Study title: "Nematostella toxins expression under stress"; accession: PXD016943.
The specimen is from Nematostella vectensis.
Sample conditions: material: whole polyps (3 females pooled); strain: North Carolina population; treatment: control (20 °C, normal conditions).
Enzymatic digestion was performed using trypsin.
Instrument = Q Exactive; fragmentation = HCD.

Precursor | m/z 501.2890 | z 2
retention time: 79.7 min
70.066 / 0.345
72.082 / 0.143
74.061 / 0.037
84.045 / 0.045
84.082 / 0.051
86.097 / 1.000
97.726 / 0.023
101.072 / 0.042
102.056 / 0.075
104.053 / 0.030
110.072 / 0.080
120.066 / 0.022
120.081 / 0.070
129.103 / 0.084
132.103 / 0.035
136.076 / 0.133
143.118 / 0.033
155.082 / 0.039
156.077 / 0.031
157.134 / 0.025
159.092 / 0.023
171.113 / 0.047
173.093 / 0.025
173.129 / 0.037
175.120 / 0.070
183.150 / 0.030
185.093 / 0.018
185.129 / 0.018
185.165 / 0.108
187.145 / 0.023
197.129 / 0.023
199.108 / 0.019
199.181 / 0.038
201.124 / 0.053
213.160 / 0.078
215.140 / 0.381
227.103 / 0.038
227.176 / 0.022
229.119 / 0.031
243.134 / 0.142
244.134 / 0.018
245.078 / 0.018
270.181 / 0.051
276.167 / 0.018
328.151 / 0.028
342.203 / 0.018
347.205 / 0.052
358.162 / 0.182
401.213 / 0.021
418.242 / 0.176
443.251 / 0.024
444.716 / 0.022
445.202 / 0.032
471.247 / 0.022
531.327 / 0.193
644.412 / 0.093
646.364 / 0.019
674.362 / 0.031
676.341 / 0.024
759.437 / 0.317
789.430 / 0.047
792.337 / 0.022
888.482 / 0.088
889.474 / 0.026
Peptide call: LEDLLAATR - 99%
Mods: none; Chemical formula: C43H76N12O15; Mass error: +8.1 ppm; Share of listed intensity explained: 63%; Cleavages seen: 8 of 8; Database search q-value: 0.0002; Species: Nematostella vectensis; Measured neutral mass: 1000.563 Da; Residues whose order the peaks leave open: none
Fragment assignments: 74.061 -> immonium T, 84.045 -> immonium E-H2O, 86.097 -> immonium L/I, 102.056 -> immonium E, 155.082 -> int AT-H2O, 157.134 -> int LA-CO, 173.093 -> int AT, 175.120 -> y1, 185.129 -> int LA, 199.181 -> int LL-CO, 201.124 -> int DL-CO, 215.140 -> a2, 227.176 -> int LL, 229.119 -> int DL, 243.134 -> b2, 245.078 -> int ED, 276.167 -> y2, 342.203 -> int DLL, 347.205 -> y3, 358.162 -> b3, 401.213 -> y4-NH3, 418.242 -> y4, 443.251 -> a4, 471.247 -> b4, 531.327 -> y5, 644.412 -> y6, 759.437 -> y7, 888.482 -> y8